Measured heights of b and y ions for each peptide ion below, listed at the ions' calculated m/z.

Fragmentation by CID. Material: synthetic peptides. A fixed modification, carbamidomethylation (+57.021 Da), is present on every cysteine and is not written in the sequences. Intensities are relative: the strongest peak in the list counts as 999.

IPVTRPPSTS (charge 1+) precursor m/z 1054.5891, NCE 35
(310.213,19) [b3]
(391.182,33) [y4]
(411.260,39) [b4]
(488.235,767) [y5]
(567.361,999) [b5]
(644.336,79) [y6]
(664.414,8) [b6]
(745.384,114) [y7]
(761.467,7) [b7]
(844.452,169) [y8]
(848.499,79) [b8]
(941.505,32) [y9]
(949.547,601) [b9]

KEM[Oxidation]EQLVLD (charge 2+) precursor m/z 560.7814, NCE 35
(247.129,337) [y2]
(258.145,4) [b2]
(346.197,42) [y3]
(388.186,27) [b6^2+]
(405.180,16) [b3]
(437.721,337) [b7^2+]
(459.281,42) [y4]
(494.263,798) [b8^2+]
(534.223,26) [b4]
(587.340,11) [y5]
(662.281,51) [b5]
(716.383,25) [y6]
(775.365,176) [b6]
(863.418,5) [y7]
(874.434,999) [b7]
(987.518,37) [b8]
(992.461,4) [y8]

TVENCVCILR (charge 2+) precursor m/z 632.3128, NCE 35
(201.123,163) [b2]
(288.203,325) [y2]
(330.166,95) [b3]
(401.287,262) [y3]
(410.712,44) [y6^2+]
(444.209,101) [b4]
(467.733,37) [y7^2+]
(532.255,985) [y8^2+]
(561.318,979) [y4]
(581.789,78) [y9^2+]
(604.240,331) [b5]
(660.386,460) [y5]
(703.308,117) [b6]
(820.417,296) [y6]
(863.339,51) [b7]
(934.460,614) [y7]
(976.423,85) [b8]
(1063.502,999) [y8]
(1089.507,116) [b9]
(1162.571,5) [y9]

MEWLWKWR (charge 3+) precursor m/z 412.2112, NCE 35
(175.119,46) [y1]
(181.103,2) [y2^2+]
(245.150,24) [y3^2+]
(261.090,131) [b2]
(338.190,76) [y4^2+]
(361.198,111) [y2]
(394.732,212) [y5^2+]
(447.170,55) [b3]
(487.772,999) [y6^2+]
(489.293,84) [y3]
(552.293,830) [y7^2+]
(560.254,76) [b4]
(675.373,34) [y4]
(746.333,17) [b5]
(788.457,6) [y5]
(874.428,2) [b6]